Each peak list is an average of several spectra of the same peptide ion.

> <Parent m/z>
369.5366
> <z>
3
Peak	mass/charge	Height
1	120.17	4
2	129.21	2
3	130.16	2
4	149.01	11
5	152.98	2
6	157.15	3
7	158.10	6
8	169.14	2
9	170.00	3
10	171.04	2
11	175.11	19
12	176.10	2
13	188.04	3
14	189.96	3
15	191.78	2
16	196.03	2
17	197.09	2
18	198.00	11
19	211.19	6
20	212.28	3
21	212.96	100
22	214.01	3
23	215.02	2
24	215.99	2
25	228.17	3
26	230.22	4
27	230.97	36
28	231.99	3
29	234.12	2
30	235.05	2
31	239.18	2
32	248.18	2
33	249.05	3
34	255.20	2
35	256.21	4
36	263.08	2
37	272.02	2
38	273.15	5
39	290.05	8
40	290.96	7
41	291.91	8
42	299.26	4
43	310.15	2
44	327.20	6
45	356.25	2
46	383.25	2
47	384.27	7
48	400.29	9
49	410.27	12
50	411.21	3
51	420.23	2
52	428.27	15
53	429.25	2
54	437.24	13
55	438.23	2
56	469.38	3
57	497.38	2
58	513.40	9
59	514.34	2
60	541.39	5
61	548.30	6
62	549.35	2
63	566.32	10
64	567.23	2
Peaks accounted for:
- 175.11: y1+
- 437.24: y3+
- 566.32: y4+
- 256.21: b2+
- 327.20: b3+
- 428.27: b4+
- 541.39: b5+
- 157.15: y1-H2O+
- 158.10: y1-NH3+
- 273.15: y2-NH3+
- 239.18: b2-NH3+
- 410.27: b4-H2O+
- 228.17: a2+
- 299.26: a3+
- 513.40: a5+
- 400.29: b7-H2O++ or a4+
- 120.17: immonium F
- 429.25: b4+ isotope
- 438.23: y3+ isotope
- 567.23: y4+ isotope
Candidate: RVATLEFDR [0.99]
Chemical formula: C48H79N15O15
Monoisotopic mass: 1105.5880 Da
Cleavages seen: 6 of 8

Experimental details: Organism(s): Zea mays. The technique used to fragment the peptides was HCD. Fragment masses are of low resolution, good to about 0.5 m/z.